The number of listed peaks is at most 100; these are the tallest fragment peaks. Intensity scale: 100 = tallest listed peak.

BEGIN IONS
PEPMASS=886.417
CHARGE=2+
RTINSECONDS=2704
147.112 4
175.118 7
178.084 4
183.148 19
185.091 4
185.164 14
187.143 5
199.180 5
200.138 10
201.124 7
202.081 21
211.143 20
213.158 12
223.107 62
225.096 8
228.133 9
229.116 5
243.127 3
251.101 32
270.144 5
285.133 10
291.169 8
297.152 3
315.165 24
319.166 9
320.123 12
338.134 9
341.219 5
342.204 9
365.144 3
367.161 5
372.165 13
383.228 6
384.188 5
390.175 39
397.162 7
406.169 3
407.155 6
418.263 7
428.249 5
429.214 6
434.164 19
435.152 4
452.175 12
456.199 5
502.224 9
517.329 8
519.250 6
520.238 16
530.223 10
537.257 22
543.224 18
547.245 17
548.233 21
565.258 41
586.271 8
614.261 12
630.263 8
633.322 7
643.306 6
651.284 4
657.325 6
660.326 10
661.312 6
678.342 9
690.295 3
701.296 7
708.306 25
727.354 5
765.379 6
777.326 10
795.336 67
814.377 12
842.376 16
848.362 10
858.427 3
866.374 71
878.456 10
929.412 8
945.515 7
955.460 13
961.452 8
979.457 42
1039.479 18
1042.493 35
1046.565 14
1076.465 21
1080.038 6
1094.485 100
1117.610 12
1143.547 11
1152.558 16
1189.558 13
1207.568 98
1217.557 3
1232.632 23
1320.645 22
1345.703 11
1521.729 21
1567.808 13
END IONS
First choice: SYSNLLDLASGNFHSF
Conf.: secure, 99%
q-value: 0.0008 | Taxon: Arabidopsis thaliana | Observed mass: 1770.819 Da | Stretches of unproven order: S1-Y2, N12-F13, H14-F16
Identified fragments: internal NL-CO = 200.138 | internal LD-CO = 201.124 | internal SN = 202.081 | a2+ = 223.107 | internal HS = 225.096 | internal NL = 228.133 | internal LD = 229.116 | b2+ = 251.101 | internal FH = 285.133 | internal SNL-H2O = 297.152 | internal SNL = 315.165 | b3-H2O+ = 320.123 | b3+ = 338.134 | internal NLL = 341.219 | internal YSN = 365.144 | y3-H2O+ = 372.165 | y3+ = 390.175 | internal SGNF = 406.169 | internal SNLL = 428.249 | b4-H2O+ = 434.164 | b4-NH3+ = 435.152 | b4+ = 452.175 | internal GNFH = 456.199 | b5-H2O+ = 547.245 | b5-NH3+ = 548.233 | b5+ = 565.258 | y5+ = 651.284 | b6-H2O+ = 660.326 | b6-NH3+ = 661.312 | b6+ = 678.342 | y6-H2O+ = 690.295 | y6+ = 708.306 | y7-H2O+ = 777.326 | y7+ = 795.336 | y8-H2O+ = 848.362 | y8+ = 866.374 | y9-H2O+ = 961.452 | y9+ = 979.457 | y10-H2O+ = 1076.465 | y10+ = 1094.485 | y11-H2O+ = 1189.558 | y11+ = 1207.568 | y12+ = 1320.645 | y14+ = 1521.729

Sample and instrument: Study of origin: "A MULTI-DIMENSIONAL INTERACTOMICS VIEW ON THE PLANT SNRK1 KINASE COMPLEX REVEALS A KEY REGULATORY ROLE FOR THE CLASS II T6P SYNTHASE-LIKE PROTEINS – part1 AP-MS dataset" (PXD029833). The sample was obtained from Arabidopsis thaliana. The digest was prepared with trypsin.